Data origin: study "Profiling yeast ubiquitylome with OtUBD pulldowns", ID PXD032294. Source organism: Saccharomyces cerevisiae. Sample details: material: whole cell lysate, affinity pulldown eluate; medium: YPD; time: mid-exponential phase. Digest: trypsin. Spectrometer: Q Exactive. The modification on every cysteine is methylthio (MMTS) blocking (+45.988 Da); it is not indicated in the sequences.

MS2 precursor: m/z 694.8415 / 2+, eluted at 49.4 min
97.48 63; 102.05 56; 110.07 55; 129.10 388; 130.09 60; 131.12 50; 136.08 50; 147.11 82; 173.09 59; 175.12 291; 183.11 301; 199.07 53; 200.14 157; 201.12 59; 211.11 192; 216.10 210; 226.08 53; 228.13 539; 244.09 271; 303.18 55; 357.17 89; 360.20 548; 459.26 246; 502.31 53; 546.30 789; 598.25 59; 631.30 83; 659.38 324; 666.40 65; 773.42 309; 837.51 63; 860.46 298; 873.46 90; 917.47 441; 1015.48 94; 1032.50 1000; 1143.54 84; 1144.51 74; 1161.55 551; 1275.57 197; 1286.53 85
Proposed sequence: INEN[Deamidated]GSNLSVGQR (99%)
Modifications: deamidation on N4
Chemical formula: C55H93N19O23
Share of listed intensity explained: 83%
Bonds covered: 11 of 12
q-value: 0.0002
Protein's organism: Saccharomyces cerevisiae
Measured neutral mass: 1387.668 Da
Residues whose order the peaks leave open: I1-N2
Peak identities:
- 1032.50: y_10
- 546.30: y_5
- 1161.55: y_11
- 360.20: y_3
- 228.13: b_2
- 917.47: y_9
- 659.38: y_6
- 773.42: y_7
- 183.11: internal LS-H2O
- 860.46: y_8
- 175.12: y_1
- 244.09: internal NE
- 459.26: y_4
- 216.10: internal NE-CO
- 211.11: b_2-NH3
- 200.14: a_2
- 1015.48: y_10-NH3
- 357.17: b_3
- 1143.54: y_11-H2O
- 1144.51: y_11-NH3
- 201.12: internal LS
- 598.25: b_6-H2O
- 102.05: E immonium
- 303.18: y_2
- 226.08: internal NE-H2O